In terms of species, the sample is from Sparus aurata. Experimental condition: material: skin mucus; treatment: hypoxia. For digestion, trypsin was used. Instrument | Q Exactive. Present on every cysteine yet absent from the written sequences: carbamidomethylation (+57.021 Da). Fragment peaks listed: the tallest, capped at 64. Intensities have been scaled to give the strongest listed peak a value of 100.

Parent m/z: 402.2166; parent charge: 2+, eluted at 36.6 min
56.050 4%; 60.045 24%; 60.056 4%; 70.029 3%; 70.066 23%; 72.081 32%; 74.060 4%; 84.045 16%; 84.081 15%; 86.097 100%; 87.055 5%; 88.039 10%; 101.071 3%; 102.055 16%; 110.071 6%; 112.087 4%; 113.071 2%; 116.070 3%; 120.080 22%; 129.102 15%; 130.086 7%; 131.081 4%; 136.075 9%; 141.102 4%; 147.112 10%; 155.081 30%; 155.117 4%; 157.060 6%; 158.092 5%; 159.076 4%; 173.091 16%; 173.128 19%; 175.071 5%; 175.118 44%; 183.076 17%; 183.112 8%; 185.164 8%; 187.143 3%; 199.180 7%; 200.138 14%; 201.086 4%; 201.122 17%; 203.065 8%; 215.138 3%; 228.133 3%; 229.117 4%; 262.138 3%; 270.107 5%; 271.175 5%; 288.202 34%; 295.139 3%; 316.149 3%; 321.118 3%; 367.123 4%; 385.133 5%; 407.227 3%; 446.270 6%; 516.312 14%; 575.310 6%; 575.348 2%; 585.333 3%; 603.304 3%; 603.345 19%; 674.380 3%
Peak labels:
* 175.118 = y1 +R
* 288.202 = y2 +L
* 516.312 = y4 +DL
* 603.345 = y5 +S
* 674.380 = y6 +A
* 201.086 = b2 +EA
* 158.092 = y1-NH3
* 271.175 = y2-NH3
* 585.333 = y5-H2O
* 183.076 = b2-H2O
* 270.107 = b3-H2O
* 385.133 = b4-H2O
* 102.055 = a1
* 173.091 = a2
* 131.081 = internal AS-CO
* 159.076 = internal AS
* 175.071 = internal SD-CO
* 201.122 = internal DL-CO
* 203.065 = internal SD
* 229.117 = internal DL
* 316.149 = internal SDL
* 60.045 = imm(S)
* 84.045 = imm(E-H2O)
* 86.097 = imm(L/I)
* 88.039 = imm(D)
* 112.087 = imm(R-NH3)
Best hit: EASDLLR
Est. probability: 85%
Not ruled out: anything else (15%)
Elemental formula: C33H58N10O13
Monoisotopic mass: 802.4185 Da
Mass error: +0.2 ppm
Bonds covered: 5 of 6
Observed mass: 802.419 Da